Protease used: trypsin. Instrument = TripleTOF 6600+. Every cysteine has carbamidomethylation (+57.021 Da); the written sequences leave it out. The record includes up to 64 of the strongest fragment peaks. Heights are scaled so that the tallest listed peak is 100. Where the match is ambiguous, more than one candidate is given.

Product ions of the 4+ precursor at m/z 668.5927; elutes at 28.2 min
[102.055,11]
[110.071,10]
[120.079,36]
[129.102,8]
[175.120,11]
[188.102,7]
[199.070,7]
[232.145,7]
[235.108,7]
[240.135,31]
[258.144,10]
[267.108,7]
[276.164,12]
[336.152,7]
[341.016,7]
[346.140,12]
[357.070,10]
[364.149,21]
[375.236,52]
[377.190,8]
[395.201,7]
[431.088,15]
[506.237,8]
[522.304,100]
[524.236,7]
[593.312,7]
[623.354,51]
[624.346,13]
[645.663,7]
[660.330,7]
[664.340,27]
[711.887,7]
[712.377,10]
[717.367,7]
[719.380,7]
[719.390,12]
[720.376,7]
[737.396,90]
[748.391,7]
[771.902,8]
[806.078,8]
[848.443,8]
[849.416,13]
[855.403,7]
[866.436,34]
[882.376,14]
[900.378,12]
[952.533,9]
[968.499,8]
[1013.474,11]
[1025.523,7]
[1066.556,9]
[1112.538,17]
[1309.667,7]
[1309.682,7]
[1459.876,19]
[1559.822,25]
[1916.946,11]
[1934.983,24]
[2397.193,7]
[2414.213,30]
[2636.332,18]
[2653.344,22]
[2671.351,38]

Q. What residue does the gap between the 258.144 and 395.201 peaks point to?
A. The residue mass of histidine (H) is 137.059, which matches the gap of 137.057.

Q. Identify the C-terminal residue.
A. Arginine [R].

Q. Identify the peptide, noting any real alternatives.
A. EKHEGGFDLVHIKDSLENTFVTR
Confidence: near certain, 99%

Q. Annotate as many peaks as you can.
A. y1 (175.12), y2 (276.16), y3 (375.24), y4 (522.30), y5 (623.35), y6 (737.40), y7 (866.44), y9 (1066.56), y11 (1309.67), y12++ (711.89), y13 (1559.82), y21 (2414.21), b2 (258.14), b3 (395.20), b4 (524.24), b8 (900.38), b9 (1013.47), b10 (1112.54), b17 (1934.98), b17+++ (645.66), b19+++ (717.37), y6-H2O (719.38), y6-NH3 (720.38), y7-H2O (848.44), y7-NH3 (849.42), y13-NH3++ (771.90), y21-NH3 (2397.19), b2-H2O (240.14), b3-H2O (377.19), b4-H2O (506.24), b8-H2O (882.38), b17-H2O (1916.95), a1 (102.06), prec-NH3++++ (664.34), prec (2671.35), internal HE (267.11), immonium H (110.07), immonium F (120.08)

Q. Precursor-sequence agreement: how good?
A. The deviation from the calculated m/z of 668.5923 is +0.6 ppm.

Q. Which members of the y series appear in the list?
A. y1, y2, y3, y4, y5, y6, y7, y9, y11, y12, y13 and y21.

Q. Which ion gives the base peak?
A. The identity of the m/z 522.304 peak is y4: the last 4 residues (FVTR), charge 1+.